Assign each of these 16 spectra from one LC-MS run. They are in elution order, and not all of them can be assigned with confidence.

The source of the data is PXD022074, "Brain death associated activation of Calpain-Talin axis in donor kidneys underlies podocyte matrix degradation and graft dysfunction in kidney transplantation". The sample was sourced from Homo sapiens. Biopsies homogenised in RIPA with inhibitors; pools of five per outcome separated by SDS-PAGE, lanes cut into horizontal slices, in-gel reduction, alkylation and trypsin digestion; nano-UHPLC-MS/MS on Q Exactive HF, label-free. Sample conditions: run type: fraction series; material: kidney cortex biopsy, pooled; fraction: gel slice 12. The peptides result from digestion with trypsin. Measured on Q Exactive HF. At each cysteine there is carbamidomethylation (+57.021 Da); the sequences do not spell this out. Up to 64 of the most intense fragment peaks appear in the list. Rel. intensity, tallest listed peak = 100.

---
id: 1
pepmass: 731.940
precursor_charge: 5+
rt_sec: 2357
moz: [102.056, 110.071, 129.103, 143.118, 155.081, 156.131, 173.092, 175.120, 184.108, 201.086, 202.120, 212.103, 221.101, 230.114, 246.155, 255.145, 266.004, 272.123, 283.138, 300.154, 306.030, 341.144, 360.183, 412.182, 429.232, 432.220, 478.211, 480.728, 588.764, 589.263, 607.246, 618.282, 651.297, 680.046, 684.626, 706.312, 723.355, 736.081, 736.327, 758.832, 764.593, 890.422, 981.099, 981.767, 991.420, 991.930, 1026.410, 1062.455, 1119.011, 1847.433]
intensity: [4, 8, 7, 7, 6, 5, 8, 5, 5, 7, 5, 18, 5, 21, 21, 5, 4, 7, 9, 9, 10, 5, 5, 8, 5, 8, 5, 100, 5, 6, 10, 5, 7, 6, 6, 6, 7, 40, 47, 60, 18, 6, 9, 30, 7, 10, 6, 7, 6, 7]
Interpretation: AGTAEAVIPENHEVLAGPDEHPQDTDARDADGEAR at M+2
Match probability: 65%
Other contenders: AGTAEAVIPEN(deam)HEVLAGPDEHPQDTDARDADGEAR at M+1 (20%)
The 1 Da shift has two readings: isotope or deamidation.
Peak annotations under the best match: 102.056 Imm-E, 110.071 Imm-H, 155.081 internal-GP, 173.092 internal-TA, 175.120 y1, 201.086 internal-AE, 202.120 a3, 212.103 b3-18, 230.114 b3, 246.155 y2, 272.123 internal-AEA, 283.138 b4-18, 300.154 internal-EAV, 341.144 internal-PEN, 412.182 b5-18, 432.220 y4, 480.728 y9^2, 588.764 y11^2, 589.263 y11^2+i, 607.246 internal-PENHE, 618.282 y6, 684.626 y19^3, 706.312 internal-PENHEV, 758.832 y14^2, 981.099 y27^3

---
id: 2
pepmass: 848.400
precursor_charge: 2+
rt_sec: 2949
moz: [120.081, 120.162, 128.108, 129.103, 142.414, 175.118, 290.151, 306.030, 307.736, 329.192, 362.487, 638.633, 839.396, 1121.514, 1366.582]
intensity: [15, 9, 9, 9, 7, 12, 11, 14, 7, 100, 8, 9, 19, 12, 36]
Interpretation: unknown

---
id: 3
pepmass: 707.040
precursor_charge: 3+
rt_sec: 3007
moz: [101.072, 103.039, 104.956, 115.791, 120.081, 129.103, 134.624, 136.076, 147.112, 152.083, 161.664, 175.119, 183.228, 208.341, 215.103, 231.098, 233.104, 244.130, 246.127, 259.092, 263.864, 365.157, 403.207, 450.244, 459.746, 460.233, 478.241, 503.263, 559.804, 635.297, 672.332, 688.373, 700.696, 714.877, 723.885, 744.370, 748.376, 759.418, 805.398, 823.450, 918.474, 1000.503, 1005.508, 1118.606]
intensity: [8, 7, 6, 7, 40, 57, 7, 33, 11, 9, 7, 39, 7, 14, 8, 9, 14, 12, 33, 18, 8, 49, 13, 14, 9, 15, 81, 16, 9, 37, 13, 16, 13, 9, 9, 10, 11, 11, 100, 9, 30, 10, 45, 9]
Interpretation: EEVDKAASGLLSIGLCKGDR at M+1
Match probability: 99%
Other contenders: none found
Peak annotations: 175.119 y1, 215.103 internal-VD, 231.098 a2, 244.130 internal-DK, 259.092 b2, 403.207 y7^2, 459.746 y8^2, 503.263 y9^2, 559.804 y10^2, 635.297 y5, 672.332 b6, 688.373 y13^2, 700.696 parent-18^3, 714.877 y14-18^2, 723.885 y14^2, 748.376 y6, 759.418 y15^2, 805.398 y7, 823.450 y16^2, 918.474 y8, 1000.503 b10, 1005.508 y9, 1118.606 y10

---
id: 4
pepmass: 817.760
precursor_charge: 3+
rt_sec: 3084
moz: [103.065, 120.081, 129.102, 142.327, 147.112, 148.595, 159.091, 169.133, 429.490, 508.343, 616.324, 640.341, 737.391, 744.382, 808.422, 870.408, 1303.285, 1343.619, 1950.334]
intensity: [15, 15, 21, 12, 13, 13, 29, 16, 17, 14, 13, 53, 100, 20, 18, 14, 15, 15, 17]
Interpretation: RMQSLQPVVSCGWLAPPPNGQK at M+1
Match probability: 90%
Other contenders: none found
Peak annotations: 129.102 y1-18, 147.112 y1, 159.091 Imm-W, 616.324 b5, 640.341 y6, 737.391 y7, 744.382 b6, 808.422 y8

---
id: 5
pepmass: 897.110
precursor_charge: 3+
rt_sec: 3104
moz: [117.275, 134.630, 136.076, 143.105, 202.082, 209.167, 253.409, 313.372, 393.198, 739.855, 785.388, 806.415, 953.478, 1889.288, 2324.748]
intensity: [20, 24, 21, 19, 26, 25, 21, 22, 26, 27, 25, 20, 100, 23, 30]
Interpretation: AKAAEMVPDLPSPPMEAPAPASNPSGR at M+1
Match probability: 60%
Other contenders: none found
Peak annotations: 202.082 internal-SN, 393.198 y8^2, 739.855 y15^2, 785.388 y8, 953.478 y10

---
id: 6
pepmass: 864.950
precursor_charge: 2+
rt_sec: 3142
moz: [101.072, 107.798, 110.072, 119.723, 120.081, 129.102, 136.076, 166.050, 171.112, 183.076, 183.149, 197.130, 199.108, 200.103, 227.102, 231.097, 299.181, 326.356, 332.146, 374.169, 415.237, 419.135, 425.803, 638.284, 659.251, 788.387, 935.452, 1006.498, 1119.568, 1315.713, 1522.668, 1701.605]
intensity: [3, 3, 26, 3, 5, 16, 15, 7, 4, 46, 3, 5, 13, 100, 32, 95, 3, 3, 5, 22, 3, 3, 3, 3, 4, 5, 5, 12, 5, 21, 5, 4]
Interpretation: VANEPVLAFTQGSPE(me)R
Match probability: 35%
Other contenders: none found
Peak annotations: 101.072 Imm-Q, 120.081 Imm-F, 171.112 b2, 415.237 y3, 788.387 y7, 935.452 y8, 1006.498 y9, 1119.568 y10, 1315.713 y12

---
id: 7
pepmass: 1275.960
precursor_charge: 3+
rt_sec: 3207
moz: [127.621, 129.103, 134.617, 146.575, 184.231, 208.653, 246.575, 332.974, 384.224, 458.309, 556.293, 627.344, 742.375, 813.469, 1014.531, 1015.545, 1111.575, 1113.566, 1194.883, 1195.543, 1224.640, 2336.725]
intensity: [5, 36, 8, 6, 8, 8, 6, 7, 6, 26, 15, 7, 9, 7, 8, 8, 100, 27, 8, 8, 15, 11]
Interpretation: IKPGYM(ox)GTAASCYDVQVIDDKGNVLPPGTEGDIGIR at M+3
Match probability: 35%
Other contenders: IKPGYM(ox)GTAASCYDVQVIDDKGN(deam)VLPPGTEGDIGIR at M+2 (15%); IKPGYM(ox)GTAASCYDVQ(deam)VIDDKGNVLPPGTEGDIGIR at M+2 (5%)
The 1 Da shift has two readings: isotope or deamidation.
Peak annotations under the best match: 384.224 internal-GNVL, 458.309 y4, 556.293 y11^2, 742.375 y7-17, 1014.531 y10, 1111.575 y11

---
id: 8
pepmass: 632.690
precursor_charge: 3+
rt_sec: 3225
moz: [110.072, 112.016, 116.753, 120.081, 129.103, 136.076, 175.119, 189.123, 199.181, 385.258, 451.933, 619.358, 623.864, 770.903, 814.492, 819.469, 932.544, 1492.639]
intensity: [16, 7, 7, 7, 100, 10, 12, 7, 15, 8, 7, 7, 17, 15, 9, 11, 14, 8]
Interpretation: KKQIVAEQVMIDHLSR at M+1
Match probability: 60%
Other contenders: none found
Peak annotations: 110.072 Imm-H, 129.103 b2^2, 175.119 y1, 385.258 b3

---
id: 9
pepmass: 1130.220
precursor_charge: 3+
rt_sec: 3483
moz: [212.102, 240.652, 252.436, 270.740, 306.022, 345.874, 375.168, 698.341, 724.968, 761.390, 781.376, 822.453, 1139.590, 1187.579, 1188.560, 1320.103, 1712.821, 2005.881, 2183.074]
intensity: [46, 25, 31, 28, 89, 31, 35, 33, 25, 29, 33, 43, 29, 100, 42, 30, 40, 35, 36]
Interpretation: SANPQDHPVIQPNYLSTETDIEDFRLCVK at M+2
Match probability: 60%
Other contenders: none found
Peak annotations: 375.168 internal-PNY, 698.341 y11^2, 781.376 b14^2, 822.453 y6, 1187.579 b11, 1712.821 y14, 2183.074 y18-17

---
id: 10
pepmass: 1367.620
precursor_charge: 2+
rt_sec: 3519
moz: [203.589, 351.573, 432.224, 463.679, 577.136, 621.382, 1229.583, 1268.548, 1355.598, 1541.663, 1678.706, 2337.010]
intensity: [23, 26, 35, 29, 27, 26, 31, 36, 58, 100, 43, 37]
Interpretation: IYFAGTETATHWSGYMEGAVEAGER at M+1
Match probability: 60%
Other contenders: none found
Peak annotations: 432.224 y4, 1268.548 y12, 1355.598 y13, 1541.663 y14, 1678.706 y15

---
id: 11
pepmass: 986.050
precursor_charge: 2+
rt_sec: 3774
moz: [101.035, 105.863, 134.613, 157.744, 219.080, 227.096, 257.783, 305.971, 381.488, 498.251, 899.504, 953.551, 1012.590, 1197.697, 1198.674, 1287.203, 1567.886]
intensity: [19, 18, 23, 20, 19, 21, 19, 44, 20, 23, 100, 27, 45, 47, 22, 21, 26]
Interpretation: AM(ox)AIADALGKIPQTVLWR at M+1
Match probability: 90%
Other contenders: none found
Peak annotations: 219.080 b2, 899.504 y7, 1012.590 y8, 1197.697 y10, 1567.886 y14

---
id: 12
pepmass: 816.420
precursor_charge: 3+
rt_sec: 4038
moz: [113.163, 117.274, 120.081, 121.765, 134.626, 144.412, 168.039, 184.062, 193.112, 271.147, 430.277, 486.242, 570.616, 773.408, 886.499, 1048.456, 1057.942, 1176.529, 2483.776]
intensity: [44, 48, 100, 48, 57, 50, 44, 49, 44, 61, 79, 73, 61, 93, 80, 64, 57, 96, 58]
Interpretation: GGRVVNDDFSEVADVLVEDGVVR at M+1
Match probability: 60%
Other contenders: none found
Peak annotations: 120.081 Imm-F, 430.277 y4, 773.408 y7, 886.499 y8, 1176.529 b11

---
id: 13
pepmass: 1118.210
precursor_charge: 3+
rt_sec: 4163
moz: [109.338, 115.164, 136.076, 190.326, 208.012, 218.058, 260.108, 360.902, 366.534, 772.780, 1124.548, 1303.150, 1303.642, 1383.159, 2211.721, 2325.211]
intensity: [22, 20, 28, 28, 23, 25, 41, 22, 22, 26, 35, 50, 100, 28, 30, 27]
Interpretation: MGALDVCPFIPVRGVSVDECVLCAQAFGQR at M+1
Match probability: 60%
Other contenders: none found
Peak annotations: 260.108 b3, 1124.548 y20^2, 1303.150 y23^2, 1303.642 y23^2+i, 1383.159 y24^2

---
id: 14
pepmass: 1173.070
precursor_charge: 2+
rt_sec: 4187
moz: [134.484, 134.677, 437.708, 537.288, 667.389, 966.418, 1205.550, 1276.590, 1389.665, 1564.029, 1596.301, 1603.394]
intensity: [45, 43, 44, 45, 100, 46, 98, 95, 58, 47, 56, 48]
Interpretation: AMDPEAEVLLAYEMN(deam)GQPLPR
Match probability: 55%
Other contenders: none found
Peak annotations: 667.389 y6, 1205.550 y10, 1276.590 y11, 1389.665 y12

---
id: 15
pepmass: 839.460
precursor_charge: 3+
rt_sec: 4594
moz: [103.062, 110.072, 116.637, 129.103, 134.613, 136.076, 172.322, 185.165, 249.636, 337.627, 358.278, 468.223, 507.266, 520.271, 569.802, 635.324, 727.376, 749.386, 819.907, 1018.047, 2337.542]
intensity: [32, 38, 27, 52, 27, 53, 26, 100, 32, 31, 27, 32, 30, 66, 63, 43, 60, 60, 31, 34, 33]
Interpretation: IVGNKNFHEVMLALTVLETCVK at M+1
Match probability: 90%
Other contenders: none found
Peak annotations: 110.072 Imm-H, 129.103 y1-18, 185.165 a2, 507.266 y4, 520.271 b9^2, 569.802 b10^2, 635.324 b11^2, 727.376 b13^2, 749.386 y6

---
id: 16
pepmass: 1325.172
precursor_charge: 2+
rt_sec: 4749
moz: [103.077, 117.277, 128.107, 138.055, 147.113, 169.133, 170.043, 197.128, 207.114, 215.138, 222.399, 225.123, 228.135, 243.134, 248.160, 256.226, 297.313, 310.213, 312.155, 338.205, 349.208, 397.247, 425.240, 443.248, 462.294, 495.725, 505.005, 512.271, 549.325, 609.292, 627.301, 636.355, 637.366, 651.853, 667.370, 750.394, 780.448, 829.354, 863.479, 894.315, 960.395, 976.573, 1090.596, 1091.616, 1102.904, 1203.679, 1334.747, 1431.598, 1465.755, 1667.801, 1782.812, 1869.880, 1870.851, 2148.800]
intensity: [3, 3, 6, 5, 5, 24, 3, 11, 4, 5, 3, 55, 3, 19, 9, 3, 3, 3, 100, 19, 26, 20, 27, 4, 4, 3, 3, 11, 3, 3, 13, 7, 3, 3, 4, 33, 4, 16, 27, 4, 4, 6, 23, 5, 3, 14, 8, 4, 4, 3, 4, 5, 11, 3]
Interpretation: (ac)-ISIPVDISDSDMMLNIINSSITTK
Match probability: 80%
Other contenders: none found
Peak annotations: 128.107 a1, 147.113 y1, 169.133 internal-PV-28, 197.128 internal-PV, 215.138 a2, 225.123 b2-18, 228.135 internal-LN, 243.134 b2, 248.160 y2, 310.213 internal-IPV, 312.155 internal-PVD, 338.205 b3-18, 349.208 y3, 397.247 internal-SIPV, 425.240 internal-IPVD, 462.294 y4, 512.271 internal-PVDIS, 549.325 y5, 627.301 internal-PVDISD, 636.355 y6, 667.370 b6, 750.394 y7, 780.448 b7, 863.479 y8, 976.573 y9, 1090.596 y10, 1203.679 y11, 1334.747 y12, 1465.755 y13, 1869.880 y17